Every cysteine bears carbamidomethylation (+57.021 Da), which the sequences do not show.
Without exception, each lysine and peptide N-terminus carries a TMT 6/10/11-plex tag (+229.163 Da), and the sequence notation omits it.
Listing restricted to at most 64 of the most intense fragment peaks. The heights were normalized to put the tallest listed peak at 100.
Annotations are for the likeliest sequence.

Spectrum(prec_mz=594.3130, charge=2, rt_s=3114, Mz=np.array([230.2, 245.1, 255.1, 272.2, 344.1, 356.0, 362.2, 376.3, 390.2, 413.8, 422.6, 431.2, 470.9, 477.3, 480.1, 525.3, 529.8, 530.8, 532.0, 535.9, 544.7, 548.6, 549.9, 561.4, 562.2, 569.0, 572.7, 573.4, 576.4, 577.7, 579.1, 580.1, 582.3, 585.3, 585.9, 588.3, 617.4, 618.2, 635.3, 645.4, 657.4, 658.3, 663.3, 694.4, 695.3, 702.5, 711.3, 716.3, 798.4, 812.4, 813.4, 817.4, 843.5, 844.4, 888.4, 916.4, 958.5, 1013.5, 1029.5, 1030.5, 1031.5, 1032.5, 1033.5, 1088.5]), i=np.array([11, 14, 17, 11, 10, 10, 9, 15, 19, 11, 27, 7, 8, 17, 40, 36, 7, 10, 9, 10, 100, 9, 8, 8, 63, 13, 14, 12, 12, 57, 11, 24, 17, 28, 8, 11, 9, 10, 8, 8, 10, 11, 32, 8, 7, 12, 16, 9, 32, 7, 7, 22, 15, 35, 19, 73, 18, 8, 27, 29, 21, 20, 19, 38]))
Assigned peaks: 272.2 = y2 +PR, 525.3 = y5 +PGV, 711.3 = y6 +W, 798.4 = y7 +S, 390.2 = b1 +C, 477.3 = b2 +S, 663.3 = b3 +W, 817.4 = b5 +PG, 916.4 = b6 +V, 1013.5 = b7 +P, 255.1 = y2-NH3, 694.4 = y6-NH3, 645.4 = b3-H2O, 362.2 = a1, 635.3 = a3, 888.4 = a6, 585.3 = precursor-H2O++
Top candidate: CSWPGVPR
P(correct): 99%
Modified residues: only the fixed ones
Molecular formula: C50[13C]4H83N14[15N]O13S
Calculated monoisotopic mass: 1186.6120 Da
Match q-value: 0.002
Observed mass: 1186.611 Da

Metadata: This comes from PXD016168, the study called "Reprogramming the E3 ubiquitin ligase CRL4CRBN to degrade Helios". The sample comes from Homo sapiens. Conditions of this sample: run type: fraction series; strain: Jurkat; material: cells; health: T-cell acute lymphoblastic leukemia cell line; time: 4 hours; tmt channels: vehicle (DMSO) x3, ALV1 1 µM, ALV2 1 µM; fraction: 4. Peptides were produced with trypsin as the protease. The spectra come from Orbitrap Fusion Lumos, and fragmentation was by CID. The fragment scans are low resolution (about ±0.5 m/z).